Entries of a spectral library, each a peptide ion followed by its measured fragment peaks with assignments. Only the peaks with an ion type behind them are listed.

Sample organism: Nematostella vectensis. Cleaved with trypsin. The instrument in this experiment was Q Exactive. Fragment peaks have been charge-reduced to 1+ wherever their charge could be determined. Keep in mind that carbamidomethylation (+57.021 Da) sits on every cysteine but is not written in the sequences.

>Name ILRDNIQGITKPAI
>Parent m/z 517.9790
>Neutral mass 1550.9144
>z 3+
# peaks
[132.102, 69] y1
[199.180, 82] a2
[272.159, 62] internal GIT
[300.192, 426] y3
[306.676, 41] b5++
[428.284, 68] y4
[498.303, 28] b4
[529.333, 212] y5
[584.350, 84] a5
[612.346, 842] b5
[697.435, 1000] a6
[699.440, 317] y7
[725.429, 465] b6
[809.486, 103] y8-H2O
[810.473, 121] y8-NH3
[853.488, 62] b7
[910.512, 127] b8
//
Confidence: 99%